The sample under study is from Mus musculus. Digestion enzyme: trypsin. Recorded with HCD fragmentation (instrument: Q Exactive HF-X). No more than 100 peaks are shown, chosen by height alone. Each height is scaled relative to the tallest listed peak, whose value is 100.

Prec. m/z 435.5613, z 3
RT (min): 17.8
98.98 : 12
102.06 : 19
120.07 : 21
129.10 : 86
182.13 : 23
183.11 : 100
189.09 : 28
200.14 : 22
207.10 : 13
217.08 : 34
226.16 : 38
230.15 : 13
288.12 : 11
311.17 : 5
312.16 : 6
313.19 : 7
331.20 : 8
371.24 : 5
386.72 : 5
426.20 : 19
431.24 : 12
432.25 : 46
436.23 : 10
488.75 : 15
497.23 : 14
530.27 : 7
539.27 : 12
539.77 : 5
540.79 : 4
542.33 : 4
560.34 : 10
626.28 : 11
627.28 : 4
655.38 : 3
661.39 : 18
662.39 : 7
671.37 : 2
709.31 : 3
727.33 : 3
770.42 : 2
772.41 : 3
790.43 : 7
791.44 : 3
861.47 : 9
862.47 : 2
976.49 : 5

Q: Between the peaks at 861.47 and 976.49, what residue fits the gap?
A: Observed 115.02, residue mass 115.03, matched to aspartate (D).

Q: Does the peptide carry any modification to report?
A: The answer is no.

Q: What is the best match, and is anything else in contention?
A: QVTDAETKPKST
Estimated confidence: 99%

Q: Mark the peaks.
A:
102.06	y1-H2O
120.07	y1
189.09	y2-H2O
200.14	a2
207.10	y2
217.08	int(TD)
226.16	int(KP)
230.15	int(TK)
288.12	int(TDA)
311.17	b3-H2O
312.16	b3-NH3
313.19	int(PKS)
331.20	y6++
386.72	y7-H2O++
426.20	b4-H2O
431.24	y8++
432.25	y4
488.75	y9++
497.23	b5-H2O
530.27	y10-H2O++
539.27	y10++
539.77	y10++ iso1
540.79	b10-H2O++
542.33	y5-H2O
560.34	y5
626.28	b6-H2O
627.28	b6-H2O iso1
661.39	y6
662.39	y6 iso1
727.33	b7-H2O
772.41	y7-H2O
790.43	y7
791.44	y7 iso1
861.47	y8
862.47	y8 iso1
976.49	y9

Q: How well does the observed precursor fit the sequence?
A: m/z calculated: 435.5613. Resulting error: +0.1 ppm.

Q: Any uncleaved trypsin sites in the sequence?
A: Yes, 1: after K10.

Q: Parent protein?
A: Mitotic checkpoint protein BUB3 (Bub3, Q9WVA3), residues 315 to 326.